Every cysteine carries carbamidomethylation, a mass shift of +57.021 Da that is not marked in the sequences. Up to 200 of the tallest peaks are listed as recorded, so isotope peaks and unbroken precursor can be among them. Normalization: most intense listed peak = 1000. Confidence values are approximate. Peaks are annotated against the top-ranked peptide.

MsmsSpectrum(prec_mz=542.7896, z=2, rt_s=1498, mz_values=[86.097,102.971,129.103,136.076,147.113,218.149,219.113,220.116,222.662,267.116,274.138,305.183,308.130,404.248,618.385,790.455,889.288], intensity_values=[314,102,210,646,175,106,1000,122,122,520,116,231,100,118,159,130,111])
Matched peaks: 86.097 is immonium L/I | 129.103 is y1-H2O+ | 136.076 is immonium Y | 147.113 is y1+ | 218.149 is y2+ | 267.116 is a2+ | 274.138 is TAT internal | 305.183 is y3+ | 404.248 is y4+ | 618.385 is y6+ | 790.455 is y8+
Match: YMTATLVSAK
Certainty: 99%
Alternatives: n/a
PTMs: none | Backbone bonds with an ion: 6 of 9 | Species: Streptococcus pneumoniae

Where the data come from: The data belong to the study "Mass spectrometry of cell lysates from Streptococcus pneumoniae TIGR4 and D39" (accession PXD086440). The study's record names Streptococcus pneumoniae TIGR4 and Streptococcus pneumoniae D39. Sample conditions: strain: TIGR4; genotype: wild type; material: cell lysate; extract: size-exclusion fractions 4-5, >10 kDa, SDS-PAGE band. Proteolysis was carried out with trypsin. What were the spectra measured on? Q Exactive HF.